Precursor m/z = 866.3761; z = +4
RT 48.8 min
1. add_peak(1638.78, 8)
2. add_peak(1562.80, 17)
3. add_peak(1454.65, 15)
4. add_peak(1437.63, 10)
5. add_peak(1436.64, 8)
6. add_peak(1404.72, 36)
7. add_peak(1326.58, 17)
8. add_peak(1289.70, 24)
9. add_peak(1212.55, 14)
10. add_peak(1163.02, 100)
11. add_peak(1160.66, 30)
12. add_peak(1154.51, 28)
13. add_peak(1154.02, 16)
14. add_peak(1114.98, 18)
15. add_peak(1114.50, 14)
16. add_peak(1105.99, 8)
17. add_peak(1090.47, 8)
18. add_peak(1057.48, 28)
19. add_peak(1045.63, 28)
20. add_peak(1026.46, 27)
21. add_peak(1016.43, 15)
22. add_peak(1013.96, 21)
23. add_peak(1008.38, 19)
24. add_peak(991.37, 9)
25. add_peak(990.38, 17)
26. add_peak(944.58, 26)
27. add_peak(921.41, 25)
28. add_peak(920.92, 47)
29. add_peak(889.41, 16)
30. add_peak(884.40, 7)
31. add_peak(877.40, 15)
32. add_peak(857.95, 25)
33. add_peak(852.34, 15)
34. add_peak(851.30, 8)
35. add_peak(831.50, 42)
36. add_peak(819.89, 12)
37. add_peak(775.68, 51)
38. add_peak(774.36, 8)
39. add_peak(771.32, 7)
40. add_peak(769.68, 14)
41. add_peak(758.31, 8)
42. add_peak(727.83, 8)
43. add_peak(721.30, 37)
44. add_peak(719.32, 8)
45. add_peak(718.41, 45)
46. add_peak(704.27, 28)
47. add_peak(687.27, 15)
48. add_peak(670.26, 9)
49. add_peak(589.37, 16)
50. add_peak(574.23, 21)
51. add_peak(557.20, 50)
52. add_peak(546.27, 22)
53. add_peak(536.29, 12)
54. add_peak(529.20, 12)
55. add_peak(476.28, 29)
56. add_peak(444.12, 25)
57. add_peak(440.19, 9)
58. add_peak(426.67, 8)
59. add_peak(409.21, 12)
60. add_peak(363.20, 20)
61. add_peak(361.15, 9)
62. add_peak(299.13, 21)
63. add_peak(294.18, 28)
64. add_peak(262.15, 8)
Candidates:
#1 C[+39.9949]GENLFM[+15.9949]SSIPNSWSDAIQNWHDEVHDFK (confidence 0.70)
Fragment matches:
294.18 y2
409.21 y3
546.27 y4
889.41 y7
1026.46 y8
1212.55 y9
1326.58 y10
1454.65 y11
727.83 y11²⁺
1638.78 y13
819.89 y13²⁺
877.40 y14²⁺
920.92 y15²⁺
1013.96 y16²⁺
1057.48 y17²⁺
1114.50 y18²⁺
1163.02 y19²⁺
775.68 y19³⁺
444.12 b4
557.20 b5
704.27 b6
851.30 b7
1436.64 y11-H2O
1437.63 y11-NH3
719.32 y11-NH3²⁺
1105.99 y18-NH3²⁺
1154.02 y19-H2O²⁺
1154.51 y19-NH3²⁺
529.20 a5
299.13 internal PNS
361.15 internal SWS

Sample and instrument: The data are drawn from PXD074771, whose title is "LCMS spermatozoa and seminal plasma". The sample derives from Equus caballus. The peptides result from digestion with trypsin. Instrument: Q Exactive HF (fragmentation by HCD).